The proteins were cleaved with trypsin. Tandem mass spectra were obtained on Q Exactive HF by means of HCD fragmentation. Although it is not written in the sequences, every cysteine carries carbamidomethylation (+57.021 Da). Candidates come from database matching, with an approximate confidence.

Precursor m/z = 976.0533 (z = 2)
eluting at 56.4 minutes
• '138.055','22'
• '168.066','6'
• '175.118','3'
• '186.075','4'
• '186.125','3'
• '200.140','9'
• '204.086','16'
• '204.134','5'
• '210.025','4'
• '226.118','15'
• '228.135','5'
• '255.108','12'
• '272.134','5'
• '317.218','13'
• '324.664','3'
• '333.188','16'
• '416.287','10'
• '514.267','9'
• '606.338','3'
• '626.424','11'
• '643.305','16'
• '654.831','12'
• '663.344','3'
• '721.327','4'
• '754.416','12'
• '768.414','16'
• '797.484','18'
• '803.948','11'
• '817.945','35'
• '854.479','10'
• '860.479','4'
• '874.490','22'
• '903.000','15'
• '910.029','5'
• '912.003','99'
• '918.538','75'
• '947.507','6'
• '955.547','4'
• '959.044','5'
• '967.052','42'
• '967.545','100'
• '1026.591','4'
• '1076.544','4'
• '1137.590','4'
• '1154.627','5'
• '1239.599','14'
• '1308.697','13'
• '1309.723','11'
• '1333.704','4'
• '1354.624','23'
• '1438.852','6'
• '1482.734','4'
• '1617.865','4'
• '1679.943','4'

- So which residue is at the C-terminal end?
  It is lysine (K).

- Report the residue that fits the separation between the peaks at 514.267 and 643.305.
  The gap is 129.038, which matches glutamate (E), residue mass 129.043.

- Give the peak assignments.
  * 204.134 = y2
* 317.218 = y3
* 416.287 = y4
* 626.424 = y6
* 797.484 = y8
* 918.538 = y16++
* 272.134 = b2
* 514.267 = b4
* 643.305 = b5
* 1154.627 = b9
* 663.344 = b11++
* 768.414 = b13++
* 817.945 = b14++
* 874.490 = b15++
* 903.000 = b16++
* 186.125 = y2-H2O
* 910.029 = y16-NH3++
* 255.108 = b2-NH3
* 1137.590 = b9-NH3
* 654.831 = b11-NH3++
* 1617.865 = b14-NH3
* 967.052 = precursor-H2O++
* 967.545 = precursor-NH3++

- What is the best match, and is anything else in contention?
  DRIEEIRLEGNPIVLGK
Confidence: 99%
Other contenders: n/a
Apparently also in the isolation window: NLNEKDYELLCLDGTR/2 at m/z 976.97, with y1 175.118, b2 228.135, y3 333.188, y6 721.327, y9 1076.544, y10 1239.599, y11 1354.624, y12 1482.734